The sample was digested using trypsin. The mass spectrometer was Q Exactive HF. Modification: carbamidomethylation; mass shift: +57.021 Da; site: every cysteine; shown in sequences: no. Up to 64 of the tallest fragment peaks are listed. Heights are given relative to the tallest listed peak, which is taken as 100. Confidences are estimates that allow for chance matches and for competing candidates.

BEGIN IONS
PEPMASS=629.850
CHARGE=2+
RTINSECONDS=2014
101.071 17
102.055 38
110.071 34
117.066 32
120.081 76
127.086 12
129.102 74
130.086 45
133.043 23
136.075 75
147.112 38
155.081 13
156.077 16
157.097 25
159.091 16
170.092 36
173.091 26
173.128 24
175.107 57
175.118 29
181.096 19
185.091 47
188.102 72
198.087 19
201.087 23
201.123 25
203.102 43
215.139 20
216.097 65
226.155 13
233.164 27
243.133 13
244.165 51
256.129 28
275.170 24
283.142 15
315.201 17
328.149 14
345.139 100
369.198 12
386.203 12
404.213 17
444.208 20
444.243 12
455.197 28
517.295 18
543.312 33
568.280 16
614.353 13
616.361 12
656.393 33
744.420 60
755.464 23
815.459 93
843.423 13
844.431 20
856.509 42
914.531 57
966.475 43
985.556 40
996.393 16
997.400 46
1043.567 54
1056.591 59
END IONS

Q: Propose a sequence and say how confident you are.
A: TTAETVIVEAPK (0.99)

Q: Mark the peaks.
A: {"147.112": "y1", "244.165": "y2", "315.201": "y3", "444.243": "y4", "543.312": "y5", "656.393": "y6", "755.464": "y7", "856.509": "y8", "985.556": "y9", "1056.591": "y10", "203.102": "b2", "129.102": "y1-H2O", "130.086": "y1-NH3", "226.155": "y2-H2O", "185.091": "b2-H2O", "256.129": "b3-H2O", "175.107": "a2", "102.055": "imm(E)"}

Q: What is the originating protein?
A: 60 kDa heat shock protein, mitochondrial-like (LOC116296731, A0A6P8HZE9, Actinia tenebrosa), residues 549 to 560.

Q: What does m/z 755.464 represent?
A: Ion y7 is the peak at m/z 755.464: the last 7 residues (VIVEAPK), charge 1+.